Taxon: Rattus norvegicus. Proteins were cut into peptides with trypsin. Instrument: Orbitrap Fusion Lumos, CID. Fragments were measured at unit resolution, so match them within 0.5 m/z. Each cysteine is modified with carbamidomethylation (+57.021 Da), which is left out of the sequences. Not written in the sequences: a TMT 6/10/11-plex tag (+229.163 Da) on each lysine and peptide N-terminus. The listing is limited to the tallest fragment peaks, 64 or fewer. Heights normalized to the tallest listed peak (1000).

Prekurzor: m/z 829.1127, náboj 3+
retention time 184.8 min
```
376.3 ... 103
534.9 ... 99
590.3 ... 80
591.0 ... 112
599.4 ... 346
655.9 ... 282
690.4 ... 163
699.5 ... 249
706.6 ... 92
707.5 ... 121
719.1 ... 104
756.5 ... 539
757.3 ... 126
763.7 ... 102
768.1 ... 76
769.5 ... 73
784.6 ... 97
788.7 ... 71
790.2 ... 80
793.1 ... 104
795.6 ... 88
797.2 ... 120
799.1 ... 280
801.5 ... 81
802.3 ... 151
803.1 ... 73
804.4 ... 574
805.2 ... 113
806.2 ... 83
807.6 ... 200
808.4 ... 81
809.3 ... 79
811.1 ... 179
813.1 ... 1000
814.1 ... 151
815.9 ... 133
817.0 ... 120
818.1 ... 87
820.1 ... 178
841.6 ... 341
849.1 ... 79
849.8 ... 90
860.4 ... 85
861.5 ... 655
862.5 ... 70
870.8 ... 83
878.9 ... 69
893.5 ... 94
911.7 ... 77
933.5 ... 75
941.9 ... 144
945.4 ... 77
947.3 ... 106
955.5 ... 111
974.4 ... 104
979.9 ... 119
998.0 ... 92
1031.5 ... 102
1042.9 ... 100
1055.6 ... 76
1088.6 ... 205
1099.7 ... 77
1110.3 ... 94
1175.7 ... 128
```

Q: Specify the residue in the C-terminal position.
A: K (lysine).

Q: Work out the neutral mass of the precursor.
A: From (m/z − 1.00728) × 3 we get 2484.316 Da.

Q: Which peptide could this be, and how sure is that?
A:
1. VLDHFNIEISGGLGPSEDK: secure

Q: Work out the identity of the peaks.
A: 376.3 = y1, 534.9 = b7^2, 599.4 = b8^2, 655.9 = b9^2, 690.4 = y4-17 or b10-18^2, 699.5 = b10^2, 707.5 = y4, 756.5 = b12^2, 804.4 = y5, 805.2 = y5 13C, 813.1 = b13^2, 841.6 = b5 or b14^2, 861.5 = y6, 862.5 = y6 13C, 933.5 = b16^2, 955.5 = b6, 998.0 = b17^2, 1031.5 = y8, 1055.6 = b18^2, 1088.6 = y9, 1175.7 = y10

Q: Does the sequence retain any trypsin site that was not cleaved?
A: It has none.

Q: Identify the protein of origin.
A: Alanine--glyoxylate aminotransferase (Agxt, P09139), residues 361 to 379.

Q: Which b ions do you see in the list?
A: b6, b7, b8, b9, b10, b12, b13, b16, b17 and b18.

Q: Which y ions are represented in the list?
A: y1, y4, y5, y6, y8, y9 and y10.